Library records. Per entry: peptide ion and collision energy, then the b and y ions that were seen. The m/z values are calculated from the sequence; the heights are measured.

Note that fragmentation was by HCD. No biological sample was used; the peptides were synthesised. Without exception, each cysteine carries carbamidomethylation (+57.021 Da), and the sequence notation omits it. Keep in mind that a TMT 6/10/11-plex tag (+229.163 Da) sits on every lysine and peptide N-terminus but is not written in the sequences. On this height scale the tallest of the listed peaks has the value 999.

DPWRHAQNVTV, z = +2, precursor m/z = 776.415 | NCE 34
110.071	70	immonium H
219.134	50	y2
345.197	999	b1
442.250	20	b2
461.248	60	b5++
496.767	100	b6++
560.796	220	b7++
604.320	70	y10++
617.818	729	b8++
628.329	30	b3
667.352	300	b9++
717.876	160	b10++
768.400	110	y7
784.430	50	b4
921.489	10	b5
924.501	20	y8
992.526	10	b6
1110.580	10	y9
1120.585	10	b7
1207.633	549	y10
1234.628	20	b8

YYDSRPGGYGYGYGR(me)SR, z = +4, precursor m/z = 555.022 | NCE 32
435.211	40	y12+++
457.732	50	b5++
516.255	999	y14+++
603.786	10	y11++
652.313	70	y12++
671.324	180	b3
673.322	30	b10++
783.365	10	b12++

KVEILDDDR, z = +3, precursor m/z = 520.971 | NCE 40
175.119	699	y1
290.146	999	y2
294.218	130	b1++
343.752	70	b2++
405.173	210	y3
408.273	539	b3++
464.815	170	b4++
520.200	30	y4
578.871	140	b6++
633.284	30	y5
636.384	160	b7++
693.898	60	b8++
746.368	30	y6
815.539	20	b3
875.411	20	y7
974.479	20	y8

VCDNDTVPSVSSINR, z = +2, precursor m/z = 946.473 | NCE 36
175.119	350	y1
289.162	50	y2
329.239	529	b1
489.269	220	b2
576.310	120	y5
604.296	689	b3
675.378	40	y6
718.339	70	b4
762.410	60	y7
833.366	889	b5
859.463	999	y8
934.414	539	b6
958.532	200	y9
1033.482	889	b7
1059.579	979	y10
1174.606	140	y11
1288.649	619	y12
1403.676	190	y13
1563.707	390	y14
1717.826	120	b14

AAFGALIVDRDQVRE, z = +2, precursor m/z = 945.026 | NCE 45
148.060	30	y1
301.207	999	b1
304.162	80	y2
372.244	719	b2
403.230	50	y3
519.313	290	b3
531.289	490	y4
576.334	470	b4
646.315	110	y5
647.371	729	b5
679.885	30	b11++
760.456	480	b6
802.417	70	y6
873.540	140	b7
972.608	40	b8
1087.635	70	b9

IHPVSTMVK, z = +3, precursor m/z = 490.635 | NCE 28
238.176	10	y2++
240.660	80	b2++
289.187	190	b3++
303.696	20	y3++
338.721	490	b4++
343.254	150	b1
354.220	10	y4++
376.276	509	y1
382.237	200	b5++
432.761	160	b6++
475.344	649	y2
480.313	999	b2
495.796	80	y7++
498.281	40	b7++
547.815	10	b8++
606.385	200	y3
676.434	40	b4
707.432	130	y4
763.466	20	b5
794.464	460	y5
864.514	10	b6
893.533	20	y6

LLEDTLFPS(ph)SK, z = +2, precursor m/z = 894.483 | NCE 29
343.254	320	b1
376.276	240	y1
456.338	190	b2
463.308	350	y2
585.381	220	b3
700.408	300	b4
727.359	190	y4
801.456	210	b5
914.540	509	b6
1061.608	999	b7
1088.559	110	y7

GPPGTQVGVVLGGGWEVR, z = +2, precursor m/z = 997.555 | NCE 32
175.119	230	y1
274.187	290	y2
287.192	390	b1
384.244	130	b2
403.230	20	y3
538.319	60	b4
589.309	20	y4
639.366	70	b5
646.331	30	y5
703.352	50	y6
760.374	110	y7
767.425	180	b6
805.936	40	y16++
854.462	999	y17++
866.493	140	b7
873.458	110	y8
923.515	70	b8
972.526	110	y9
1022.583	130	b9
1071.595	20	y10
1121.652	130	b10
1128.616	150	y11
1227.684	100	y12
1234.736	70	b11
1291.757	20	b12
1355.743	40	y13
1513.812	20	y15
1610.865	50	y16
1707.918	40	y17
1720.922	20	b16